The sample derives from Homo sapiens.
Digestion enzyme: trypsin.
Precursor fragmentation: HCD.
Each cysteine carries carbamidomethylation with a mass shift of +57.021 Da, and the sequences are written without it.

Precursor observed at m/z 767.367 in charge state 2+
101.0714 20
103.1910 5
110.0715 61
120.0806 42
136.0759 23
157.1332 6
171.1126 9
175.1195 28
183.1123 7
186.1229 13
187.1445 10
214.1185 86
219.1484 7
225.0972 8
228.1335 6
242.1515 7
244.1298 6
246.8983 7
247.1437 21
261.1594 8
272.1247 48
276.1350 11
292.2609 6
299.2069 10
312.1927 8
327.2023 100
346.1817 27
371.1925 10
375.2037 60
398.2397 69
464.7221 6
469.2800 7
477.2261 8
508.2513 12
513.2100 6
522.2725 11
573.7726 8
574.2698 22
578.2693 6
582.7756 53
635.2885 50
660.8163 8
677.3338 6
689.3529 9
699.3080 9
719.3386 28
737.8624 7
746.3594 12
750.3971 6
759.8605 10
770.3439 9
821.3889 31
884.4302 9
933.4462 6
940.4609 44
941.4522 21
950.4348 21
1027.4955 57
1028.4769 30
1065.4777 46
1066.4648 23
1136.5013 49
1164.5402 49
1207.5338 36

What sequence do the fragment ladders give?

Charge 2+ and m/z 767.367 put the neutral mass of the precursor at 1532.719 Da.

The y series goes from the C-terminus, and its starting value is water plus a proton (19.018):
y1 175.1195: +156.1017 = R
y3 346.1817: +171.0622 = a gap that fits G + N (order open)
y4 477.2261: +131.0444 = M
y5 578.2693: +101.0432 = T
y6 635.2885: +57.0192 = G
y8 821.3889: +186.1004 = a gap that fits S + V (order open)
y9 950.4348: +129.0459 = E
y10 1065.4777: +115.0429 = D
y11 1136.5013: +71.0236 = A
y12 1207.5338: +71.0325 = A
Taking the last y ion from MH+ leaves 326.19 = residues not identified by this step

With a proton (1.007) as the starting point, the b ladder from the N-terminus reads:
b2 214.1185: +213.1112 = a gap that fits G + R, or N + V (order open)
b3 327.2023: +113.0838 = L/I
b4 398.2397: +71.0374 = A
b5 469.2800: +71.0403 = A

Sequence with mass gaps: {213.1112}LAADE{186.1004}GTM{171.0622}R. Mass does not tell L from I, so L stands for either.

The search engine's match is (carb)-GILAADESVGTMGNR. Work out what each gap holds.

The gap of 213.1112 is (carb)-GI, calculated 213.111.
The gap of 186.1004 is SV, calculated 186.100.
The gap of 171.0622 is GN, calculated 171.064.
Whole peptide: calculated 1532.725 Da, measured 1532.719.

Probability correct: 0.99
Marked peaks: {"327.20": "b3", "214.12": "b2", "398.24": "b4", "635.29": "y6", "1136.50": "y11", "1065.48": "y10", "1207.53": "y12", "821.39": "y8", "175.12": "y1", "346.18": "y3", "950.43": "y9", "186.12": "a2", "371.19": "int. LAAD", "299.21": "a3", "477.23": "y4", "660.82": "y13 2+", "469.28": "b5", "578.27": "y5", "244.13": "int. SVG"}